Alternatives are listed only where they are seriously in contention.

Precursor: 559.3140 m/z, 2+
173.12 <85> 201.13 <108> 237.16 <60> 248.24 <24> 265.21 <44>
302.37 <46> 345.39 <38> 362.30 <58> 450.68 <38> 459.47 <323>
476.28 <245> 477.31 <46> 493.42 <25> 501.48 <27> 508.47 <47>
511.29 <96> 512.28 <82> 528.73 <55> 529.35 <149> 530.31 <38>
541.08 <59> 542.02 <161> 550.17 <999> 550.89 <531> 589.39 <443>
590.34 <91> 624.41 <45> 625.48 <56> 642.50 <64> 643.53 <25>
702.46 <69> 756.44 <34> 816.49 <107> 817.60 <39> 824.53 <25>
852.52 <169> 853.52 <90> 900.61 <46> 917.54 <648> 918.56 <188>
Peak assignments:
a2	173.12
b2	201.13
y2	248.24
y3	362.30
y8²⁺	459.47
y4	476.28
y4+i	477.31
b5-H2O	511.29
b5	529.35
b5+i	530.31
parent-H2O²⁺	550.17
y5	589.39
y5+i	590.34
b6-H2O	624.41
b6-NH3	625.48
b6	642.50
b6+i	643.53
y6	702.46
b7	756.44
y7	816.49
y7+i	817.60
b8-H2O	852.52
y8-NH3	900.61
y8	917.54
y8+i	918.56
Sequence: TVTNLINNTK [0.99]
Mods: none | Elemental formula: C47H84N14O17 | Intensity explained: 76% | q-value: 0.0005 | Stretches of unproven order: T1-V2, T9-K10

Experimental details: The study's record names Bathymodiolus thermophilus and Bathymodiolus azoricus. Sample conditions: material: gill tissue. Cleaved with trypsin. Low-resolution MS/MS; allow 0.5 m/z on fragment masses.